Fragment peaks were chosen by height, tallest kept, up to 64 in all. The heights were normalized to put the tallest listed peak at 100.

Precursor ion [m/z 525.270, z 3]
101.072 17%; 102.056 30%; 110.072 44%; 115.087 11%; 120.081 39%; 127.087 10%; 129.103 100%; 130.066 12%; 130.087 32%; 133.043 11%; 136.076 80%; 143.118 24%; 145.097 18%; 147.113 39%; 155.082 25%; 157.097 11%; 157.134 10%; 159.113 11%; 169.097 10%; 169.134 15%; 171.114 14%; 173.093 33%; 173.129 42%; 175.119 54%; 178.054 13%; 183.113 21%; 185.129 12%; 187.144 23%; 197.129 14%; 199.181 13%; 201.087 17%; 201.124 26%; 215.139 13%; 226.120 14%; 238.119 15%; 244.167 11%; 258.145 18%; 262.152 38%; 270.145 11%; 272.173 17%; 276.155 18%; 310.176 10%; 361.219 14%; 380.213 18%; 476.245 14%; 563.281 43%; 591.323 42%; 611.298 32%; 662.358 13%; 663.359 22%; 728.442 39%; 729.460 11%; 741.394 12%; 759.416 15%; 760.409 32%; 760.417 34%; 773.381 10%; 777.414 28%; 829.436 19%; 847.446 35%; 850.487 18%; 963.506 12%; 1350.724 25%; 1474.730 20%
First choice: VPYNHSVTLSDVSR - 99%
PTMs: none
Molecular formula: C68H108N20O23
Matched intensity: 27%
Protein: Vesicle tethering protein Uso1/P115-like head domain-containing protein (Tb09.211.4180, Q38D91)
Position in protein: 1042-1055
Species: Trypanosoma brucei
Measured neutral mass: 1572.788 Da
Stretches of unproven order: Y3-H5, S6-V7, T8-L9
Fragment assignments: 175.12 (y1+); 262.15 (y2+); 361.22 (y3+); 476.25 (y4+); 563.28 (y5+); 777.41 (y7+); 963.51 (y9+); 1474.73 (y13+); 197.13 (b2+); 611.30 (b5+); 169.13 (a2+); 110.07 (Imm-H); 136.08 (Imm-Y)

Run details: The specimen is from Trypanosoma brucei. The sample: material: cells; time: bloodstream form. Protease for the digest: trypsin. Instrument: Q Exactive. Charge deconvolution was applied to those fragments whose charge was readable.